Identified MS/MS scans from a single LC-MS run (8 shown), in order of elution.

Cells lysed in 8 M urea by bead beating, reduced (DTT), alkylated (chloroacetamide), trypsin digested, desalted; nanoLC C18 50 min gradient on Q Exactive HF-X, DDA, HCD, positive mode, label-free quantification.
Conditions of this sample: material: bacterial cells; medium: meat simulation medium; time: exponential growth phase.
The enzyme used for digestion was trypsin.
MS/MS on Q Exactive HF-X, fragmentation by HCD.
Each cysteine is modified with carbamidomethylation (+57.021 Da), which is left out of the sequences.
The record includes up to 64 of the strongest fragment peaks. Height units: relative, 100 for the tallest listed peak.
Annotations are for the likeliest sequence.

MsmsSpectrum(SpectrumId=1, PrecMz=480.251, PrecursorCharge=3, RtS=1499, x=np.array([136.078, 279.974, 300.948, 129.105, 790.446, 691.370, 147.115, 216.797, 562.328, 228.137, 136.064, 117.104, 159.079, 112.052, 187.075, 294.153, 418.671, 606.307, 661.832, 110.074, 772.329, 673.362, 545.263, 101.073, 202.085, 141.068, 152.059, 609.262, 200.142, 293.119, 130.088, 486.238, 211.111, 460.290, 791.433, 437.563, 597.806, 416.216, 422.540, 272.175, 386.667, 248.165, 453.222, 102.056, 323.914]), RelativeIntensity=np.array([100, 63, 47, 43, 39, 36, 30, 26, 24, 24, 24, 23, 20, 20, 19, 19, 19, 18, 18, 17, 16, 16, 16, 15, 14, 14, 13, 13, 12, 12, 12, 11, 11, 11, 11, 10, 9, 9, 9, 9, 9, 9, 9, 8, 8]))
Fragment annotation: y1 +K at 147.12; y2 +T at 248.17; y5 +ADK at 562.33; y6 +E at 691.37; y7 +V at 790.45; y11++ at 606.31; b2 +VQ at 228.14; b5 +SNG at 486.24; y1-H2O at 129.11; y1-NH3 at 130.09; y6-H2O at 673.36; b2-NH3 at 211.11; a2 at 200.14; immonium Q at 101.07; immonium E at 102.06; immonium Y at 136.08
Putative IDs:
1. VQSNGYVEADKTK (confident)
Backbone bonds with an ion: 7 of 12; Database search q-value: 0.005

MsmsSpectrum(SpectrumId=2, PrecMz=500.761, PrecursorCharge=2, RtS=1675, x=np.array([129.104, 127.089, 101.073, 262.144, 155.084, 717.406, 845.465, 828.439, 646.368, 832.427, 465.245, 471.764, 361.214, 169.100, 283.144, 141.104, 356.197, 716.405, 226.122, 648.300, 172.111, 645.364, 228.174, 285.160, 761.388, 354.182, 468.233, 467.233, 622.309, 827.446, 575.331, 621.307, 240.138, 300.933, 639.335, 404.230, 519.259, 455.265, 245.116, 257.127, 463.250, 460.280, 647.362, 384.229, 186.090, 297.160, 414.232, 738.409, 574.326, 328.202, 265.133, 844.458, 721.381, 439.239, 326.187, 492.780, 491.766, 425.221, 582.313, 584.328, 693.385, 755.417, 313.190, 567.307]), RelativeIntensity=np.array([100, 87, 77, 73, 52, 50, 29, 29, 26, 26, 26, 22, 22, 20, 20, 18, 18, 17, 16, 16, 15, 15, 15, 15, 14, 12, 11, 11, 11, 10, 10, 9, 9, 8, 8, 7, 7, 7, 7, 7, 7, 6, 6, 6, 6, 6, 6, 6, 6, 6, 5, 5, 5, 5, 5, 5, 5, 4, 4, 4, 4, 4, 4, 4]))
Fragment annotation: y3 +QTR at 404.23; y4 +D at 519.26; y5 +E at 648.30; y6 +L at 761.39; y7 +A at 832.43; y8++ +P at 465.25; b2 +AP at 169.10; b3 +A at 240.14; a2 at 141.10; immonium Q at 101.07
Putative IDs:
1. APALEDQTR (probable)
Backbone bonds with an ion: 6 of 8; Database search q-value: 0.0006
Probable second peptide in the scan: GPQAANVVKD [z=2] - b2 at 155.08; y2 at 262.14; b3 at 283.14; b4 at 354.18; y3 at 361.21; b5 at 425.22; y4 at 460.28; y5 at 574.33; y6 at 645.36; y7 at 716.41; y8 at 844.46

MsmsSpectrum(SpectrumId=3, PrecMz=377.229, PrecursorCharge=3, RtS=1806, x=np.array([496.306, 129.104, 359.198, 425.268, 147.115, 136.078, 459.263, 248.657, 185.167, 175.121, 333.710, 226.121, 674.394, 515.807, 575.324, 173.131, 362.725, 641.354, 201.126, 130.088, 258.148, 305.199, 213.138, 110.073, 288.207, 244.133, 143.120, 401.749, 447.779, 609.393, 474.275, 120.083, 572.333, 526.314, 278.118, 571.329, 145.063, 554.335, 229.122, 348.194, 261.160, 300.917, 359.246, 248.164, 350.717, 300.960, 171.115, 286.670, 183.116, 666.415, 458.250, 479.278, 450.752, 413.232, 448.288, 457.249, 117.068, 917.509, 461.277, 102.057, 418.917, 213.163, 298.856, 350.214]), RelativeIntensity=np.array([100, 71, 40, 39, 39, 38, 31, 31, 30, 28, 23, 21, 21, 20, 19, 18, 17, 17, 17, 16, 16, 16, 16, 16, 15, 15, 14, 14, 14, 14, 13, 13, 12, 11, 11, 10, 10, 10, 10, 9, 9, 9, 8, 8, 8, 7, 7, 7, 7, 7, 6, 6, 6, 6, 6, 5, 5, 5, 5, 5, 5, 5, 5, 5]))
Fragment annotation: y1 +K at 147.12; y2 +N at 261.16; y3 +S at 348.19; y4 +I at 461.28; y5 +N at 575.32; y6 +V at 674.39; y7++ +K at 401.75; y8++ +D at 459.26; y9++ +I at 515.81; b2 +VI at 213.16; y1-H2O at 129.10; y1-NH3 at 130.09; y2-NH3 at 244.13; y8-NH3++ at 450.75; a2 at 185.17; internal-DKVN at 457.25
Putative IDs:
1. VIDKVNISNK (confident)
Backbone bonds with an ion: 9 of 9; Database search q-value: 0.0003

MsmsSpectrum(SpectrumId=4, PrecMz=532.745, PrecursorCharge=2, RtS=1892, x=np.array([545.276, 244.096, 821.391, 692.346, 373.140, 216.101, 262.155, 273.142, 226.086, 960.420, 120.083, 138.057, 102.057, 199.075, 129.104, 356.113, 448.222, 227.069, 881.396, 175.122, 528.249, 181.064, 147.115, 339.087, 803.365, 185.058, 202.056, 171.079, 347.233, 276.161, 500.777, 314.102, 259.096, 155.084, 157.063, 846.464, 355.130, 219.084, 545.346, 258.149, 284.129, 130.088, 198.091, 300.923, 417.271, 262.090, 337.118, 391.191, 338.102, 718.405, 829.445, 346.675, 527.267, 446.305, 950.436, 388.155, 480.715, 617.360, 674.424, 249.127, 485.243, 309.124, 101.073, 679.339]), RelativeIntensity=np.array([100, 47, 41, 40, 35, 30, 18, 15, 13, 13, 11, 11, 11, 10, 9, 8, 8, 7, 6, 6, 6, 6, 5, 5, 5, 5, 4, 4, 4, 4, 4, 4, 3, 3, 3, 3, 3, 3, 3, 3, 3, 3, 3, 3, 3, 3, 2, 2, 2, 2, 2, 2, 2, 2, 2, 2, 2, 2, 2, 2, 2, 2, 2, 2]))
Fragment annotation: y1 +R at 175.12; y2 +S at 262.16; y4 +GE at 448.22; y5 +P at 545.28; y5++ at 273.14; y6 +F at 692.35; y6++ at 346.68; y7 +E at 821.39; y8 +E at 950.44; b2 +NE at 244.10; b3 +E at 373.14; y5-H2O at 527.27; y5-NH3 at 528.25; b2-H2O at 226.09; b2-NH3 at 227.07; b3-H2O at 355.13; b3-NH3 at 356.11; a2 at 216.10; internal-PG at 155.08; internal-EE at 259.10; internal-PGE at 284.13; immonium E at 102.06; immonium F at 120.08
Putative IDs:
1. NEEFPGESR (confident)
Backbone bonds with an ion: 7 of 8; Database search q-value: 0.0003

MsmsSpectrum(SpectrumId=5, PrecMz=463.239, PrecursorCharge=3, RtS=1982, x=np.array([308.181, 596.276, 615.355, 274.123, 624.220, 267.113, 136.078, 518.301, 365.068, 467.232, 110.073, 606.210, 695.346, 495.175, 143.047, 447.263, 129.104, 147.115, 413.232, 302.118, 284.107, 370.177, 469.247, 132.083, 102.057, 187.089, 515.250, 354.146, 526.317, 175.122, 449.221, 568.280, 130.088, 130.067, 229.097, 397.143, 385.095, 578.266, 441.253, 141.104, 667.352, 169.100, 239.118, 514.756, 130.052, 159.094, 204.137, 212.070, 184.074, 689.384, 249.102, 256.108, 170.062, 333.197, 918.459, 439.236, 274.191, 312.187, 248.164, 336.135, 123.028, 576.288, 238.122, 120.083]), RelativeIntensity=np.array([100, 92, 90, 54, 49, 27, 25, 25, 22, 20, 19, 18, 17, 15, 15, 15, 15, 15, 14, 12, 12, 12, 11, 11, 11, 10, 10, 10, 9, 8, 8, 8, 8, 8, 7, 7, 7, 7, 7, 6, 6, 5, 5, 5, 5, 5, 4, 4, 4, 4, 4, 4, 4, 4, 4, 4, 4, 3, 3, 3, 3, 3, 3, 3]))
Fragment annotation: y1 +R at 175.12; y2 +H at 312.19; y3 +T at 413.23; y4 +L at 526.32; y5 +Y at 689.38; y7 +ND at 918.46; b2 +NN at 229.10; y8-H2O++ at 514.76; y8-NH3++ at 515.25; b2-NH3 at 212.07; immonium H at 110.07; immonium Y at 136.08
Putative IDs:
1. NNIQNDYLTHR (probable)
Backbone bonds with an ion: 7 of 10; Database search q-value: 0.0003

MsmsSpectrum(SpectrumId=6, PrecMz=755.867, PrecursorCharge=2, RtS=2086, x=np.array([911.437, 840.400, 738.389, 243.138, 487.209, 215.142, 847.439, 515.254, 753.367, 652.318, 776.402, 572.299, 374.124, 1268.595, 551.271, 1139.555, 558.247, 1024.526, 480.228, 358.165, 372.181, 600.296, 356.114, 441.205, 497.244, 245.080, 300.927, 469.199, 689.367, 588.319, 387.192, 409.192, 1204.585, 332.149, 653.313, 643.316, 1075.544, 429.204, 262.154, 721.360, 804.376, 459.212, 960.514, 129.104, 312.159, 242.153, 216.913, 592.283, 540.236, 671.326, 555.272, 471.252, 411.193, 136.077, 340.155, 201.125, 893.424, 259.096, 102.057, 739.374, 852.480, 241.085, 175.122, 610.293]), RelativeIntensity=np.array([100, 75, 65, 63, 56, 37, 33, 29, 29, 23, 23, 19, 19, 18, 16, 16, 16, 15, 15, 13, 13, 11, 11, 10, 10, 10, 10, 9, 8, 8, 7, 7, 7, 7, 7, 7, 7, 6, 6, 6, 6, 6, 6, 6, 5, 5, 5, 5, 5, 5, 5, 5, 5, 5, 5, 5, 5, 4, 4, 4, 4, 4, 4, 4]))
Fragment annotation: y1 +R at 175.12; y2 +S at 262.15; y3 +M[Oxidation] at 409.19; y4 +A at 480.23; y5 +A at 551.27; y6 +T at 652.32; y7 +T at 753.37; y8 +S at 840.40; y9 +A at 911.44; y10 +I at 1024.53; y11 +D at 1139.56; y12 +E at 1268.60; b2 +IE at 243.14; b3 +E at 372.18; b4 +D at 487.21; b5 +I at 600.30; y6-CH4SO at 588.32; y7-CH4SO at 689.37; y8-CH4SO at 776.40; y9-CH4SO at 847.44; y9-H2O at 893.42; b4-H2O at 469.20; a2 at 215.14; a4 at 459.21; a5 at 572.30; internal-EE-H2O at 241.09; internal-ED at 245.08; internal-EE at 259.10; internal-EDI-H2O at 340.16; internal-EED-H2O at 356.11; internal-EDI at 358.17; internal-EED at 374.12; internal-DIAS at 387.19; internal-EDIA at 429.20; immonium E at 102.06
Putative IDs:
1. IEEDIASTTAAM[Oxidation]SR (confident)
Backbone bonds with an ion: 12 of 13; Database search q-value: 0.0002

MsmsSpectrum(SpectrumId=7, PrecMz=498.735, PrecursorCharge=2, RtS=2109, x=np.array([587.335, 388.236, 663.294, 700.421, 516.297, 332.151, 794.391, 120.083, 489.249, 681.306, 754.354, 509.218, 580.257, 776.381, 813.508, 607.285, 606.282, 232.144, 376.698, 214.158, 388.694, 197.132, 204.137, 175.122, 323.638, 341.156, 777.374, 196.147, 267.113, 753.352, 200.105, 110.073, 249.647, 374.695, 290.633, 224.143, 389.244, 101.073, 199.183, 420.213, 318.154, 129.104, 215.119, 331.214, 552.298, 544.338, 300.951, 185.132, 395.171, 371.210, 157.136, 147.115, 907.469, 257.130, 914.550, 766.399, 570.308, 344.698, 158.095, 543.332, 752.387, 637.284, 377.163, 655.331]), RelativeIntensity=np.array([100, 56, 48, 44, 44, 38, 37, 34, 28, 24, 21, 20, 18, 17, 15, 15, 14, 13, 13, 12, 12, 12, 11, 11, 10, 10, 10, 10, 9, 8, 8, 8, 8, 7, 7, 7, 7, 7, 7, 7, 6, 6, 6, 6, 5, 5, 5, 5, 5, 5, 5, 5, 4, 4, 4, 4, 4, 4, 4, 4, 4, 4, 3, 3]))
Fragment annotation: y1 +R at 175.12; y2 +G at 232.14; y5 +YM[Oxidation]L at 655.33; y6 +P at 752.39; y6++ at 376.70; y1-NH3 at 158.10; y2-NH3 at 215.12; y6-CH4SO++ at 344.70
Putative IDs:
1. EDPYM[Oxidation]LGR (probable)
Backbone bonds with an ion: 4 of 7; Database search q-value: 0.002
Probable second peptide in the scan: HEQNATLIAQGVGR [z=3] - b2 at 267.11; y3 at 331.21; y4 at 388.24; b3 at 395.17; b4 at 509.22; y5 at 516.30; b5 at 580.26; y6 at 587.34; b6 at 681.31; y7 at 700.42; b7 at 794.39; y8 at 813.51; y9 at 914.55

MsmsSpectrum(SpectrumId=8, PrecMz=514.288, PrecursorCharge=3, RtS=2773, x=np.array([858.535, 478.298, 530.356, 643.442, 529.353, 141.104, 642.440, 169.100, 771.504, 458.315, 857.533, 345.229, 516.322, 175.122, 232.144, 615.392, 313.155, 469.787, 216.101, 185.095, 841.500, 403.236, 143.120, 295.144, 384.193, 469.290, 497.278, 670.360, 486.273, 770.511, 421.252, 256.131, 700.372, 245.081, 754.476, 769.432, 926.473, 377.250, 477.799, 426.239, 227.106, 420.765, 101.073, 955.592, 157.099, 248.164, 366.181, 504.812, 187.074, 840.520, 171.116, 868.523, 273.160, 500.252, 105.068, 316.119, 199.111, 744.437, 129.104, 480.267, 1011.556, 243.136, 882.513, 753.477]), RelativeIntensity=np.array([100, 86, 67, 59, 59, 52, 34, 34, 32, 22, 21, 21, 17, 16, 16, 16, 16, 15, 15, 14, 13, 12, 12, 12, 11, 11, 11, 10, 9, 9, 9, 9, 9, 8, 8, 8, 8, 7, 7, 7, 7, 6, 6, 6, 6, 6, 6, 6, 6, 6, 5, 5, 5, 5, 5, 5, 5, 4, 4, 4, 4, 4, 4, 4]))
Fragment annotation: y1 +R at 175.12; y3 +ID at 403.24; y4 +L at 516.32; y5 +V at 615.39; y6 +E at 744.44; y7++ +P at 421.25; b3 +SKG at 273.16; b5 +NV at 486.27; b7 +VD at 700.37; b9 +PE at 926.47; b2-NH3 at 199.11; b3-NH3 at 256.13
Putative IDs:
1. SKGNVVDPEVLIDR (probable)
Backbone bonds with an ion: 8 of 13; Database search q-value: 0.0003
Probable second peptide in the scan: APSQLAILGR [z=2] - b2 at 169.10; y2 at 232.14; y3 at 345.23; b4 at 384.19; y4 at 458.32; b5 at 497.28; y5 at 529.35; y6 at 642.44; y8 at 857.53